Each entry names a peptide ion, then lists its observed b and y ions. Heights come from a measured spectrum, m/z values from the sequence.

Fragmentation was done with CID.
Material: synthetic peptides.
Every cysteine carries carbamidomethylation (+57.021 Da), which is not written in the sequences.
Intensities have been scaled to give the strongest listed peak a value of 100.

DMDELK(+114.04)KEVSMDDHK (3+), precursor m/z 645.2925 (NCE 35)
247.0747: 9 (b2)
284.1717: 15 (y2)
362.1017: 10 (b3)
366.6527: 5 (y6^2)
399.1987: 6 (y3)
416.1869: 5 (y7^2)
423.6867: 1 (b6^2)
480.7082: 2 (y8^2)
487.7342: 7 (b7^2)
491.1442: 11 (b4)
514.2256: 12 (y4)
544.7557: 5 (y9^2)
552.2555: 8 (b8^2)
601.7897: 47 (b9^2)
604.2283: 15 (b5)
665.8246: 13 (y10^2)
710.8260: 6 (b11^2)
722.3666: 17 (y11^2)
732.2981: 70 (y6)
768.3395: 15 (b12^2)
786.8879: 18 (y12^2)
825.8529: 21 (b13^2)
831.3665: 23 (y7)
844.4014: 100 (y13^2)
846.3662: 2 (b6)
894.3824: 13 (b14^2)
960.4091: 4 (y8)
974.4612: 2 (b7)
1103.5038: 5 (b8)
1202.5721: 5 (b9)
1289.6042: 2 (b10)

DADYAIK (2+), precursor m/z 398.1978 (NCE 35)
147.1128: 11 (y1)
187.0713: 32 (b2)
260.1969: 7 (y2)
302.0983: 9 (b3)
331.2340: 9 (y3)
340.6843: 3 (y6^2)
465.1616: 2 (b4)
494.2973: 17 (y4)
536.1987: 7 (b5)
609.3243: 100 (y5)
649.2828: 10 (b6)
680.3614: 1 (y6)

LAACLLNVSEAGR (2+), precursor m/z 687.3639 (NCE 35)
232.1404: 9 (y2)
256.1656: 3 (b3)
303.1775: 19 (y3)
416.1962: 11 (b4)
432.2201: 28 (y4)
519.2521: 100 (y5)
529.2803: 29 (b5)
559.7848: 13 (y10^2)
595.3033: 47 (y11^2)
618.3206: 29 (y6)
630.8219: 5 (y12^2)
642.3643: 44 (b6)
732.3635: 91 (y7)
756.4073: 9 (b7)
845.4476: 72 (y8)
855.4757: 41 (b8)
942.5077: 13 (b9)
958.5316: 34 (y9)
1071.5503: 13 (b10)
1118.5623: 15 (y10)
1142.5874: 12 (b11)
1189.5994: 11 (y11)
1199.6089: 4 (b12)

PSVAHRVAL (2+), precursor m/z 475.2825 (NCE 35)
185.0921: 9 (b2)
203.1390: 3 (y2)
284.1605: 8 (b3)
298.1874: 5 (y5^2)
302.2074: 3 (y3)
324.6824: 9 (b6^2)
333.7059: 3 (y6^2)
355.1976: 11 (b4)
374.2166: 34 (b7^2)
383.2401: 22 (y7^2)
409.7352: 100 (b8^2)
426.7561: 33 (y8^2)
458.3085: 36 (y4)
492.2565: 6 (b5)
595.3674: 39 (y5)
648.3576: 7 (b6)
666.4045: 41 (y6)
747.4260: 3 (b7)
765.4730: 18 (y7)
818.4631: 5 (b8)
852.5050: 9 (y8)

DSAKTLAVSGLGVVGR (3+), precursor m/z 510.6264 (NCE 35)
175.1190: 4 (y1)
201.6028: 6 (b4^2)
203.0663: 1 (b2)
232.1404: 14 (y2)
244.1530: 1 (y5^2)
300.6950: 4 (y6^2)
329.2057: 4 (y7^2)
331.2088: 28 (y3)
372.7218: 9 (y8^2)
393.7214: 6 (b8^2)
402.1983: 3 (b4)
422.2560: 3 (y9^2)
430.2773: 26 (y4)
437.2375: 9 (b9^2)
457.7745: 5 (y10^2)
465.7482: 8 (b10^2)
487.2987: 100 (y5)
503.2460: 5 (b5)
522.2902: 20 (b11^2)
550.8010: 39 (b12^2)
564.8404: 4 (y12^2)
600.3828: 51 (y6)
616.3301: 5 (b6)
628.8879: 2 (y13^2)
649.8694: 29 (b14^2)
657.4042: 13 (y7)
664.4064: 3 (y14^2)
678.3801: 8 (b15^2)
687.3672: 7 (b7)
707.9225: 1 (y15^2)
744.4363: 6 (y8)
786.4356: 10 (b8)
873.4677: 3 (b9)
930.4891: 26 (b10)
1100.5946: 1 (b12)

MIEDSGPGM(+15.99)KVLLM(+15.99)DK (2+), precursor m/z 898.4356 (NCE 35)
409.1751: 23 (y3)
489.2014: 15 (b4)
522.2592: 31 (y4)
635.3433: 38 (y5)
654.3385: 100 (y12^2)
711.8520: 46 (y13^2)
734.4117: 23 (y6)
776.3733: 54 (y14^2)
825.3828: 38 (b15^2)
832.9153: 15 (y15^2)
862.5067: 23 (y7)
934.3645: 8 (b9)
1062.4595: 8 (b10)
1161.5278: 38 (b11)
1163.6163: 31 (y10)
1220.6377: 31 (y11)
1274.6119: 38 (b12)
1307.6698: 23 (y12)
1387.6960: 23 (b13)
1534.7314: 8 (b14)
1649.7583: 15 (b15)

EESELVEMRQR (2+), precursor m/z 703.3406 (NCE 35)
259.0925: 3 (b2)
303.1775: 5 (y2)
360.1845: 2 (y5^2)
409.7187: 2 (y6^2)
459.2786: 3 (y3)
466.2607: 40 (y7^2)
475.1671: 3 (b4)
530.7820: 8 (y8^2)
552.2555: 5 (b9^2)
574.2980: 100 (y9^2)
588.2512: 4 (b5)
590.3192: 39 (y4)
616.2848: 2 (b10^2)
638.8193: 63 (y10^2)
687.3196: 4 (b6)
719.3617: 7 (y5)
816.3622: 3 (b7)
818.4301: 5 (y6)
931.5142: 4 (y7)
1060.5568: 1 (y8)
1103.5038: 7 (b9)
1147.5889: 1 (y9)
1231.5624: 15 (b10)

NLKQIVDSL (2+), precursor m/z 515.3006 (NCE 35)
219.1339: 26 (y2)
228.1343: 20 (b2)
334.1609: 37 (y3)
348.7238: 3 (b6^2)
356.2292: 6 (b3)
406.2372: 8 (b7^2)
433.2293: 26 (y4)
449.7533: 93 (b8^2)
458.2791: 3 (y8^2)
484.2878: 9 (b4)
546.3134: 6 (y5)
597.3719: 50 (b5)
674.3719: 11 (y6)
696.4403: 100 (b6)
802.4669: 44 (y7)
811.4672: 44 (b7)
898.4993: 19 (b8)

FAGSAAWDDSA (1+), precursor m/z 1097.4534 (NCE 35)
434.2034: 2 (b5)
505.2405: 14 (b6)
593.2202: 24 (y5)
664.2573: 10 (y6)
691.3198: 28 (b7)
735.2944: 3 (y7)
806.3468: 32 (b8)
822.3264: 4 (y8)
879.3479: 53 (y9)
921.3737: 43 (b9)
950.3850: 3 (y10)
1008.4058: 100 (b10)

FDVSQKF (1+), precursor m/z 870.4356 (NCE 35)
263.1026: 4 (b2)
294.1812: 10 (y2)
362.1711: 14 (b3)
422.2398: 4 (y3)
449.2031: 7 (b4)
509.2718: 20 (y4)
577.2617: 56 (b5)
608.3402: 100 (y5)
705.3566: 36 (b6)
723.3672: 10 (y6)

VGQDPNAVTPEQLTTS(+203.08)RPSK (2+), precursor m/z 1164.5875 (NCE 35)
400.1827: 2 (b4)
487.2987: 1 (y4)
497.2354: 4 (b5)
682.3155: 2 (b7)
777.4101: 3 (y5)
781.3839: 16 (b8)
878.4578: 2 (y6)
882.4316: 10 (b9)
964.9998: 100 (y16^2)
979.5055: 5 (y7)
999.4924: 11 (b17^2)
1022.5133: 5 (y17^2)
1048.0188: 1 (b18^2)
1091.5348: 2 (b19^2)
1092.5895: 2 (y8)
1108.5270: 4 (b11)
1115.0533: 4 (y19^2)
1220.6481: 3 (y9)
1236.5854: 2 (b12)
1349.6907: 3 (y10)
1446.7434: 28 (y11)
1450.7173: 2 (b14)
1547.7911: 27 (y12)
1551.7649: 2 (b15)
1646.8595: 4 (y13)
1717.8967: 2 (y14)
1928.9923: 1 (y16)
1997.9774: 1 (b17)

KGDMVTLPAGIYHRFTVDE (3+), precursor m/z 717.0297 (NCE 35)
263.0874: 11 (y2)
301.1506: 11 (b3)
421.7257: 4 (b8^2)
452.2196: 11 (y7^2)
463.2035: 4 (y4)
485.7549: 7 (b10^2)
531.2595: 11 (b5)
533.7513: 29 (y8^2)
542.2970: 7 (b11^2)
590.2933: 18 (y9^2)
610.2719: 11 (y5)
618.8040: 14 (y10^2)
623.8287: 32 (b12^2)
632.3073: 7 (b6)
692.3581: 18 (b13^2)
702.8489: 61 (y12^2)
745.3913: 43 (b7)
759.3910: 11 (y13^2)
766.3730: 36 (y6)
770.4086: 25 (b14^2)
809.9149: 39 (y14^2)
843.9429: 21 (b15^2)
859.4490: 25 (y15^2)
894.4667: 39 (b16^2)
903.4319: 54 (y7)
913.4811: 11 (b9)
924.9693: 36 (y16^2)
944.0009: 50 (b17^2)
970.5026: 43 (b10)
982.4827: 18 (y17^2)
1001.5144: 39 (b18^2)
1010.9935: 100 (y18^2)
1066.4952: 50 (y8)
1083.5867: 36 (b11)
1236.6007: 7 (y10)
1246.6500: 11 (b12)
1404.6907: 14 (y12)

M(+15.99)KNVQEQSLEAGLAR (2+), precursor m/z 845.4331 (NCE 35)
276.1376: 12 (b2)
390.1806: 12 (b3)
416.2616: 25 (y4)
472.7616: 6 (y9^2)
487.2987: 69 (y5)
489.2490: 19 (b4)
616.3413: 50 (y6)
617.3076: 31 (b5)
729.4254: 31 (y7)
746.3502: 19 (b6)
771.9153: 12 (y14^2)
816.4574: 69 (y8)
874.4088: 12 (b7)
944.5160: 69 (y9)
1073.5586: 81 (y10)
1074.5248: 62 (b9)
1201.6172: 100 (y11)
1203.5674: 44 (b10)
1274.6045: 12 (b11)
1300.6855: 50 (y12)
1414.7285: 62 (y13)
1444.7101: 6 (b13)
1515.7472: 6 (b14)

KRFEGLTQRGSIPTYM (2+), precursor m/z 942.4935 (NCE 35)
285.2033: 5 (b2)
313.1216: 19 (y2)
414.1693: 4 (y3)
432.2718: 4 (b3)
462.7340: 2 (y8^2)
480.7667: 2 (b8^2)
511.2221: 30 (y4)
526.7633: 2 (y9^2)
558.8173: 15 (b9^2)
561.3143: 54 (b4)
577.2872: 3 (y10^2)
587.3280: 6 (b10^2)
618.3358: 1 (b5)
624.3062: 6 (y5)
630.8440: 13 (b11^2)
662.3399: 5 (y12^2)
687.3860: 20 (b12^2)
711.3382: 2 (y6)
726.8612: 4 (y13^2)
731.4199: 9 (b6)
735.9124: 4 (b13^2)
768.3597: 9 (y7)
786.4363: 12 (b14^2)
800.3954: 2 (y14^2)
832.4676: 9 (b7)
867.9680: 63 (b15^2)
878.4460: 100 (y15^2)
924.4608: 95 (y8)
960.5261: 7 (b8)
1052.5193: 7 (y9)
1116.6272: 8 (b9)
1153.5670: 9 (y10)
1260.6808: 4 (b11)
1266.6511: 11 (y11)
1323.6726: 79 (y12)
1373.7648: 2 (b12)
1452.7151: 9 (y13)
1599.7836: 33 (y14)